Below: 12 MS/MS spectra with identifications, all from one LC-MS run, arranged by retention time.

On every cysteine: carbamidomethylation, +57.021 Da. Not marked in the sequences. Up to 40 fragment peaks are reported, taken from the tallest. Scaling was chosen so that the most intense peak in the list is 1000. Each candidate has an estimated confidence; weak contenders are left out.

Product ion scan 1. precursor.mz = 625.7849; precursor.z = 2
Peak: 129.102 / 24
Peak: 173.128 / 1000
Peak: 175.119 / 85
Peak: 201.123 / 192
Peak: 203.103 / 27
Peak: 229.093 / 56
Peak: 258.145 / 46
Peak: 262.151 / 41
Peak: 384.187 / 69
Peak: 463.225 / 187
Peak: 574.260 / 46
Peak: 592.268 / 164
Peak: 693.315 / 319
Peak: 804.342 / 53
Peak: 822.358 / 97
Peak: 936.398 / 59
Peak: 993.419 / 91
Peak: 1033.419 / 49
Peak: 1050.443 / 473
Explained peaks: y1 +R 175.119; y2 +S 262.151; y4 +SN 463.225; y5 +E 592.268; y6 +T 693.315; y7 +E 822.358; y8 +N 936.398; y9 +G 993.419; y10 +G 1050.443; b2 +SL 201.123; b3 +G 258.145; y5-H2O 574.260; y7-H2O 804.342; y10-NH3 1033.419; a2 173.128; int GGN 229.093
Peptide call: SLGGNETESNSR - 99%
Modifications: none | Theoretical neutral mass: 1249.5535 Da | Share of listed intensity explained: 96% | Stretches of unproven order: S1-L2, S9-N10

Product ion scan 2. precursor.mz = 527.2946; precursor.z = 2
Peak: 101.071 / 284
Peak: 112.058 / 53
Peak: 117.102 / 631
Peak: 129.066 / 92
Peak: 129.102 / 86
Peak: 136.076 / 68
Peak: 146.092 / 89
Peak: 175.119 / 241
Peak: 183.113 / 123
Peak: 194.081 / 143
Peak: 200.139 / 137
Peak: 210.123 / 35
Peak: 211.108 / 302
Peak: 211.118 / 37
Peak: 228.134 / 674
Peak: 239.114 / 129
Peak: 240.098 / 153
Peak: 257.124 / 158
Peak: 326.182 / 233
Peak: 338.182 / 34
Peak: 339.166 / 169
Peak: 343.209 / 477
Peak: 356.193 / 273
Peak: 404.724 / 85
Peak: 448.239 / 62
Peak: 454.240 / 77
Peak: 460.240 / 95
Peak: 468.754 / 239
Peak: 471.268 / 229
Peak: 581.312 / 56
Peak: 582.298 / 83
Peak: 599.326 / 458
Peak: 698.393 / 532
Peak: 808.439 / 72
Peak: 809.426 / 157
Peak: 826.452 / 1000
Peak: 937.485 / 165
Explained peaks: y1 +R 175.119; y3 +PA 343.209; y4 +Q 471.268; y5 +Q 599.326; y6 +V 698.393; y7 +Q 826.452; b2 +VQ 228.134; b3 +Q 356.193; b7 808.439; y3-NH3 326.182; y4-NH3 454.240; y5-NH3 582.298; y7-NH3 809.426; y8-NH3 937.485; b2-H2O 210.123; b2-NH3 211.108; b3-H2O 338.182; b3-NH3 339.166; a2 200.139; int QQ 257.124; immonium Q 101.071
Peptide call: VQQVQQPAR - 99%
Modifications: none | Theoretical neutral mass: 1052.5727 Da | Share of listed intensity explained: 73% | Stretches of unproven order: V1-Q2

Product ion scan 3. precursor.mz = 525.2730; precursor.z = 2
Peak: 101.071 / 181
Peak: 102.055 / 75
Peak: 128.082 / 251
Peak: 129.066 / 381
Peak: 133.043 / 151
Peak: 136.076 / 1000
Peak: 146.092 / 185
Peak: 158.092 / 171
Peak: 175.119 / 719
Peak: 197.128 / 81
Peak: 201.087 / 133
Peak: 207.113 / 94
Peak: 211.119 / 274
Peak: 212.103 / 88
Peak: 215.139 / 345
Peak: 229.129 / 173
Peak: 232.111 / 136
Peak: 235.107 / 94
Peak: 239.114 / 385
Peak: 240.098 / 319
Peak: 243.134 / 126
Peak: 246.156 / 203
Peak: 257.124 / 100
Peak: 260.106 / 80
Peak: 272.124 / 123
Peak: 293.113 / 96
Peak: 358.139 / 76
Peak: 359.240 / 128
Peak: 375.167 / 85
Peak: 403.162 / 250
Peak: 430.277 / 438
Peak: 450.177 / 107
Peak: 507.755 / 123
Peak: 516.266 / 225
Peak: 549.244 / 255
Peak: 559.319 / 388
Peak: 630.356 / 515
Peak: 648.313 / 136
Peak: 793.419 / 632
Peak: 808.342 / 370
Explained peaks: y1 +R 175.119; y2 +A 246.156; y3 +I 359.240; y4 +A 430.277; y5 +E 559.319; y6 +A 630.356; y7 +Y 793.419; b2 +QQ 257.124; y1-NH3 158.092; b2-H2O 239.114; b2-NH3 240.098; b3-NH3 403.162; a1 101.071; a2 229.129; parent-H2O++ 516.266; int AE 201.087; int YA-CO 207.113; int YA 235.107; int AEA 272.124; immonium E 102.055; immonium Y 136.076
Peptide call: QQYAEAIAR - 99%
Modifications: none | Theoretical neutral mass: 1048.5302 Da | Share of listed intensity explained: 65% | Stretches of unproven order: none

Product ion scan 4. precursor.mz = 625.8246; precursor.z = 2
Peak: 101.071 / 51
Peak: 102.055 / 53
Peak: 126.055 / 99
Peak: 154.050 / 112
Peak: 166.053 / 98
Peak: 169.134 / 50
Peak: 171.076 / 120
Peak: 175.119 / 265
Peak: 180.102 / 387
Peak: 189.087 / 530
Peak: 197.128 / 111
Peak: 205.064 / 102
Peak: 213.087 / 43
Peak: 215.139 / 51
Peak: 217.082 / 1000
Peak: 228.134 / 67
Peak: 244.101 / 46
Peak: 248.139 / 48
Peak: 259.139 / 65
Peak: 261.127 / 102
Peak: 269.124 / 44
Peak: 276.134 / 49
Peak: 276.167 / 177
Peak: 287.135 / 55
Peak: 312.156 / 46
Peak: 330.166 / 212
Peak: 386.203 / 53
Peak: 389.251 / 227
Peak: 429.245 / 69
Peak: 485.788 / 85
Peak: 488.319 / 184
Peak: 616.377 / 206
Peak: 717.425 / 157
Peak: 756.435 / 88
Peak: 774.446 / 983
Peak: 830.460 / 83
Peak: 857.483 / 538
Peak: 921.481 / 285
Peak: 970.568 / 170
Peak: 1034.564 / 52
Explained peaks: y1 +R 175.119; y2 +T 276.167; y3 +I 389.251; y4 +V 488.319; y5 +Q 616.377; y6 +T 717.425; y7 +G 774.446; y8 +M(ox) 921.481; y9 +I 1034.564; b2 +SE 217.082; b3 +I 330.166; y2-NH3 259.139; y7-H2O 756.435; y8-CH4SO 857.483; y9-CH4SO 970.568; b3-H2O 312.156; a2 189.087; int IT-H2O 197.128; int M(ox)G 205.064; int IT 215.139; int QV 228.134; int IM(ox) 261.127; int GTQ-H2O 269.124; int GTQ 287.135; int GTQV 386.203; immonium Q 101.071; immonium E 102.055
Peptide call: SEIM(ox)GTQVITR - 99%
Modifications: oxidation on M4 | Theoretical neutral mass: 1249.6336 Da | Share of listed intensity explained: 82% | Stretches of unproven order: S1-E2

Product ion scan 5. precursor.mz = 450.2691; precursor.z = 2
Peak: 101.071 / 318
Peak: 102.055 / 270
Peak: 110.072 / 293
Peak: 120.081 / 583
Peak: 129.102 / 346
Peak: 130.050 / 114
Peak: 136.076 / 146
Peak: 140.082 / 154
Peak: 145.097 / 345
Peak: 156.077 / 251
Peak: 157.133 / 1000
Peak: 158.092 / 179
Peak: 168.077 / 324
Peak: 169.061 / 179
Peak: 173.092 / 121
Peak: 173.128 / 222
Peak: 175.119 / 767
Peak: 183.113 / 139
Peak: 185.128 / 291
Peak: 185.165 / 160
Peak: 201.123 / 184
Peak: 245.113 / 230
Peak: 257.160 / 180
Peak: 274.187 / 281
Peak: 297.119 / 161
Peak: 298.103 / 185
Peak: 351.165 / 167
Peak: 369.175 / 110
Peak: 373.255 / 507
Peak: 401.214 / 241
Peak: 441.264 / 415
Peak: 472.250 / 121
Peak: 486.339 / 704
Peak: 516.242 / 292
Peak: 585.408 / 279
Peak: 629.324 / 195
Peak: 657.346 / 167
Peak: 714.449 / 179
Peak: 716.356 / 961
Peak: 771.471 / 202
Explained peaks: y1 +R 175.119; y2 +V 274.187; y3 +V 373.255; y4 +L 486.339; y5 +V 585.408; y6 +E 714.449; y7 +G 771.471; y2-NH3 257.160; b2-H2O 168.077; b2-NH3 169.061; b3-H2O 297.119; b3-NH3 298.103; a1 101.071; a2 158.092; parent-H2O++ 441.264; immonium E 102.055
Peptide call: QGEVLVVR - 99%
Modifications: none | Theoretical neutral mass: 898.5236 Da | Share of listed intensity explained: 43% | Stretches of unproven order: none

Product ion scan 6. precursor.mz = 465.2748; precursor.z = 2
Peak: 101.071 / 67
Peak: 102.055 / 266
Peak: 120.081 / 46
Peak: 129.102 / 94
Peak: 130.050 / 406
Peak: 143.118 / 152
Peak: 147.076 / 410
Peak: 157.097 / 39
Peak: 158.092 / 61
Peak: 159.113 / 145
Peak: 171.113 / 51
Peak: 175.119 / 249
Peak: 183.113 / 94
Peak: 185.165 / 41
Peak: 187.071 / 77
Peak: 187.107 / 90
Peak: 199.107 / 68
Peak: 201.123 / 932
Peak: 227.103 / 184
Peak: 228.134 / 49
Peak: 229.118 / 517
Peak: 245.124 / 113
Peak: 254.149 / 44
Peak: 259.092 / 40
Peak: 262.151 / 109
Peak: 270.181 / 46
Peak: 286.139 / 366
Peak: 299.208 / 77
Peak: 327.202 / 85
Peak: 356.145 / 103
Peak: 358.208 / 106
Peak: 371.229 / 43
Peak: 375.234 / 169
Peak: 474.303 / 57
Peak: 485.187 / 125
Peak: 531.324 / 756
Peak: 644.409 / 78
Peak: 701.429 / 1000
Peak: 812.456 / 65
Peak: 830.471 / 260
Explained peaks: y1 +R 175.119; y2 +S 262.151; y3 +I 375.234; y4 +V 474.303; y5 +G 531.324; y6 +I 644.409; y7 +G 701.429; y8 +E 830.471; b2 +VE 229.118; b3 +G 286.139; y1-NH3 158.092; y2-NH3 245.124; y3-NH3 358.208; y8-H2O 812.456; a2 201.123; int GV-CO 129.102; int GI-CO 143.118; int GV 157.097; int GI 171.113; int EG 187.071; int GIG 228.134; int IGV 270.181; int GIGV 327.202; immonium E 102.055
Peptide call: VEGIGVISR - 99%
Modifications: none | Theoretical neutral mass: 928.5342 Da | Share of listed intensity explained: 74% | Stretches of unproven order: none

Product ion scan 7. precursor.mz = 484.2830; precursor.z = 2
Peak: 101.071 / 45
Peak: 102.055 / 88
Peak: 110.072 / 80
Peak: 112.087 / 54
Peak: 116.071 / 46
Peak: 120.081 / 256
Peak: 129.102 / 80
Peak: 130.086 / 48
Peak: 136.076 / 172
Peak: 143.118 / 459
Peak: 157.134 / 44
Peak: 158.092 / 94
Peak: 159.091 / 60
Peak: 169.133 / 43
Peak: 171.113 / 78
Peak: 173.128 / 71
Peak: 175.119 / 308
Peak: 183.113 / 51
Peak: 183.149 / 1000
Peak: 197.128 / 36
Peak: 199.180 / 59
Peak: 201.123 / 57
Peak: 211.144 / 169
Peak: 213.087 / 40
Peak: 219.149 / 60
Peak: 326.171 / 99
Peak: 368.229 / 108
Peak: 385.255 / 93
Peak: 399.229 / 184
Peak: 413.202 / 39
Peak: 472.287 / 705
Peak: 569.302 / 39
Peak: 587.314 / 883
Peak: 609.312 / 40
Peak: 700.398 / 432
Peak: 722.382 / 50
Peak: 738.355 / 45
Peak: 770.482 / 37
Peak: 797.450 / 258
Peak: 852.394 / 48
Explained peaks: y1 +R 175.119; y3 +PL 385.255; y4 +S 472.287; y5 +D 587.314; y6 +I 700.398; y7 +P 797.450; y7++ 399.229; b2 +GL 171.113; y1-NH3 158.092; y3-NH3 368.229; y5-H2O 569.302; a2 143.118; int LP-CO 183.149; int LP 211.144; int PID 326.171; int PIDS 413.202; immonium R-NH3 112.087
Peptide call: GLPIDSPLR - 99%
Modifications: none | Theoretical neutral mass: 966.5498 Da | Share of listed intensity explained: 76% | Stretches of unproven order: G1-L2, P7-L8

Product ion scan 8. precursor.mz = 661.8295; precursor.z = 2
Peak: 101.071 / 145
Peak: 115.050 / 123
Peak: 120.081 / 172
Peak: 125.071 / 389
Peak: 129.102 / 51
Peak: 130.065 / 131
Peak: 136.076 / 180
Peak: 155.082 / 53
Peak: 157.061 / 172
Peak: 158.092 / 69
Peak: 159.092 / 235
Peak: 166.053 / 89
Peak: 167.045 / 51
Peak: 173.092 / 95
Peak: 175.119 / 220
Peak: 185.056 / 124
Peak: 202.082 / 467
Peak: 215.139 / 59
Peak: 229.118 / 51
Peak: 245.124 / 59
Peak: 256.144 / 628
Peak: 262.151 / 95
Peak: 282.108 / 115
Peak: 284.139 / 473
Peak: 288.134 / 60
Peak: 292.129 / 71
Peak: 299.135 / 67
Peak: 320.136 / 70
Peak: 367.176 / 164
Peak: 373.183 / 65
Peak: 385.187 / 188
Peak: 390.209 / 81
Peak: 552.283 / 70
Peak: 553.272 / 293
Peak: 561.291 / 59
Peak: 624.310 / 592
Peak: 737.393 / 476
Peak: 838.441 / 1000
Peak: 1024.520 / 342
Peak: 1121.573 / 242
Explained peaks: y1 +R 175.119; y2 +S 262.151; y3 +Q 390.209; y4 +Y 553.272; y5 +A 624.310; y6 +L 737.393; y7 +T 838.441; y8 +W 1024.520; y9 +P 1121.573; y9++ 561.291; b2 +SN 202.082; b3 +P 299.135; y1-NH3 158.092; y2-NH3 245.124; y3-NH3 373.183; y9-H2O++ 552.283; b2-NH3 185.056; b3-NH3 282.108; int TL 215.139; int PW-CO 256.144; int PW 284.139; int WT 288.134; int YQ 292.129; int PWT-H2O 367.176; int PWT 385.187; immonium Q 101.071; immonium Y 136.076; immonium W 159.092
Peptide call: SNPWTLAYQSR - 99%
Modifications: none | Theoretical neutral mass: 1321.6415 Da | Share of listed intensity explained: 82% | Stretches of unproven order: S1-N2

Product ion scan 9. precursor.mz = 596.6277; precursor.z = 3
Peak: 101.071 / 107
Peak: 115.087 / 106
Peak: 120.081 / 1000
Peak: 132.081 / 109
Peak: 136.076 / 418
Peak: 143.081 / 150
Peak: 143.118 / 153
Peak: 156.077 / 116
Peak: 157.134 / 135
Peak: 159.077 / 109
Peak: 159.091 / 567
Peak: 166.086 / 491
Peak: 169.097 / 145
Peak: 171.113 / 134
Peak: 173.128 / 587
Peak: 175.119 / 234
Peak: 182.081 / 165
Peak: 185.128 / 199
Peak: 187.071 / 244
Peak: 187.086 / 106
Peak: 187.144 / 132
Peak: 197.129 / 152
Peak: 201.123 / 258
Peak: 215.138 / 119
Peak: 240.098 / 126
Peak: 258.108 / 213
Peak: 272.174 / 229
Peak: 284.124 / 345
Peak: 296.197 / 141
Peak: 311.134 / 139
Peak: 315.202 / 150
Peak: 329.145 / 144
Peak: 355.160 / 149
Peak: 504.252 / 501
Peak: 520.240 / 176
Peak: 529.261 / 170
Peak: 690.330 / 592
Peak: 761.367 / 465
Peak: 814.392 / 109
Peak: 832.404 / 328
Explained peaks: y1 +R 175.119; y4 +NQS 504.252; y5 +W 690.330; y6 +A 761.367; y7 +A 832.404; b2 +TV 201.123; b5 +EQA 529.261; b8 +VAD 814.392; a2 173.128; int ADA 258.108; int EQA-H2O 311.134; int EQA 329.145; immonium Q 101.071; immonium W 159.091
Peptide call: TVEQAVADAAAAWNQSR - 99%
Modifications: none | Theoretical neutral mass: 1786.8598 Da | Share of listed intensity explained: 45% | Stretches of unproven order: T1-V2, E3-A5, V6-D8, N14-S16

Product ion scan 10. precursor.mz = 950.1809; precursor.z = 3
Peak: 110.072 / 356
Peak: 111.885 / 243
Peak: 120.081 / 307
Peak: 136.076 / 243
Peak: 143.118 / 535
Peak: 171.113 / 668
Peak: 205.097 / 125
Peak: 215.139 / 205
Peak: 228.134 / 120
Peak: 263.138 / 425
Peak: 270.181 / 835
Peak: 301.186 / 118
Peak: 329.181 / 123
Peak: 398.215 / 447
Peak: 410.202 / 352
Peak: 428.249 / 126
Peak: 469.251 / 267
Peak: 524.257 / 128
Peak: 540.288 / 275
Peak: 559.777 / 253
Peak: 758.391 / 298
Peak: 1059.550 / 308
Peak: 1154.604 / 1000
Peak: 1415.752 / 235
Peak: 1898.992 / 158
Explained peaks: y3 +HNK 398.215; y4 +A 469.251; y5 +A 540.288; y7 +FA 758.391; y10 +STI 1059.550; y14 1415.752; y19 1898.992; y23++ 1154.604; b2 +GI 171.113; b3 +V 270.181; a2 143.118; int TI 215.139; int PPSQ 410.202; immonium H 110.072; immonium F 120.081
Peptide call: GIVLGTPPSQPSEAVATALSTIFAAAHNK - 90%
Modifications: none | Theoretical neutral mass: 2847.5131 Da | Share of listed intensity explained: 77% | Stretches of unproven order: G1-I2, L4-T6, P7-Q10, P11-V15, A16-L19, S20-I22, F23-A24, H27-K29

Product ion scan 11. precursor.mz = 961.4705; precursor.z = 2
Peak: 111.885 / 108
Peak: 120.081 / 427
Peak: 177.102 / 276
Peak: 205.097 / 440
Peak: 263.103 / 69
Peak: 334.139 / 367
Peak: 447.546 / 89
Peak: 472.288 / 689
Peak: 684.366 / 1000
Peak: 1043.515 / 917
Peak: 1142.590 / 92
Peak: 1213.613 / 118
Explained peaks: y4 472.288; y6 +PD 684.366; y9 +PFD 1043.515; y10 +V 1142.590; y11 +A 1213.613; b2 +GF 205.097; b3 +E 334.139; a2 177.102; int FD 263.103; immonium F 120.081
Peptide call: GFELFDAVPFDPDSPLR - 90%
Modifications: none | Theoretical neutral mass: 1920.9258 Da | Share of listed intensity explained: 96% | Stretches of unproven order: G1-F2, L4-D6, P9-D11, P12-D13, S14-R17

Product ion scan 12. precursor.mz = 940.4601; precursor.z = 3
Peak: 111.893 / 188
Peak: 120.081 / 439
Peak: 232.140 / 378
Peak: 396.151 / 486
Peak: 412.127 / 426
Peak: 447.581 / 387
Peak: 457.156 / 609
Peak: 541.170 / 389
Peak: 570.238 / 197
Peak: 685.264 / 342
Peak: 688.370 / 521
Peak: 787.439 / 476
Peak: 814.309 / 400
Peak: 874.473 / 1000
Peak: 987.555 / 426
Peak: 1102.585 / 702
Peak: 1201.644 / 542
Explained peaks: y2 +GR 232.140; y6 688.370; y7 +V 787.439; y8 +S 874.473; y9 +L 987.555; y10 +D 1102.585; y11 +V 1201.644; int PEDD 457.156; int PEDDI 570.238; int PEDDID 685.264; immonium F 120.081
Peptide call: ETNSLFPEDDIDEIVDLSVNQTLGR - 90%
Modifications: none | Theoretical neutral mass: 2818.3509 Da | Share of listed intensity explained: 71% | Stretches of unproven order: E1-I14, N20-L23, G24-R25

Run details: This one is from Synechococcus elongatus PCC 7942 = FACHB-805. Recorded for this sample: strain: PCC 7942; material: isolated thylakoid membranes; genotype: wild type; medium: BG11; treatment: growth light (40 µmol photons m-2 s-1); time: 14 days. Protease used: trypsin. Which instrument? Q Exactive.